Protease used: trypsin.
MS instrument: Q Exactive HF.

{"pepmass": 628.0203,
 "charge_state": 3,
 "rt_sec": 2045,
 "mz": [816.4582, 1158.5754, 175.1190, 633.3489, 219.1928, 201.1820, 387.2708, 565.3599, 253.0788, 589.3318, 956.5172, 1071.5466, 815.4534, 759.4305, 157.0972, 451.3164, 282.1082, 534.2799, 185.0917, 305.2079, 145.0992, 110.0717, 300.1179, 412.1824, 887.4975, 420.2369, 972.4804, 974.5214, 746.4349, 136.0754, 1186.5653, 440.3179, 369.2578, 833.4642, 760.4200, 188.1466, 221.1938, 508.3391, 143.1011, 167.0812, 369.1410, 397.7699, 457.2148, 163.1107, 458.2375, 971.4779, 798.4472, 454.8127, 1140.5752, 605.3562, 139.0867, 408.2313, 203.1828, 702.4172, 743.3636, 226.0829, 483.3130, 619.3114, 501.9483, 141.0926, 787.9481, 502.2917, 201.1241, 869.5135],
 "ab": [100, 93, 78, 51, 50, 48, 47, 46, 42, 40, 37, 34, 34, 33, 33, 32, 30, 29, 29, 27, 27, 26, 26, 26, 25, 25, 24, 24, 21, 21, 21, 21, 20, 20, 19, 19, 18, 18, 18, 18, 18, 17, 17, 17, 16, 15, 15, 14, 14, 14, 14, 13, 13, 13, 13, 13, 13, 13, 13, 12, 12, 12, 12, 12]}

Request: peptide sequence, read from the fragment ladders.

A neutral mass of 1881.039 Da follows from the precursor at m/z 628.0203 with charge 3+.

In the y series, reading runs from the C-terminus and begins at water plus a proton (19.018):
y1 451.3164: +432.2986 = K(+304.21)
y2 508.3391: +57.0227 = G
y3 565.3599: +57.0208 = G
From the last y ion up to MH+: 1316.69 = a gap, not read here

b series, read from the N-terminus, beginning at a proton (1.007):
b1 420.2369: +419.2296 = D with the terminal +304.21
b? 534.2799: +114.0430 = a gap consistent with N, or G + G
b? 633.3489: +99.0690 = V
b? 746.4349: +113.0860 = L/I
b? 833.4642: +87.0293 = S

b 833.4642 plus y 565.3599 differs from the neutral mass plus two protons by 484.23 = a gap, not read here

So far the sequence reads [iTRAQ8plex]-D<gap 114.0430>VLS<gap 484.23>GGK[iTRAQ8plex], with masses in place of the unread parts. L stands for leucine or isoleucine, which have the same mass.

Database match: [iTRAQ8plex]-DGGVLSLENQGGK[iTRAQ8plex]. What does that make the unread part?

114.0430 = GG (calculated 114.043)
484.23 = LENQ (calculated 484.228)
Whole peptide: calculated 1881.042 Da, measured 1881.039.

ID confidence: 99%
Assignments: 633.3489 (b4) | 565.3599 (y3) | 815.4534 (b6-H2O) | 451.3164 (y1) | 534.2799 (b3) | 420.2369 (b1) | 746.4349 (b5) | 833.4642 (b6) | 508.3391 (y2) | 605.3562 (a4)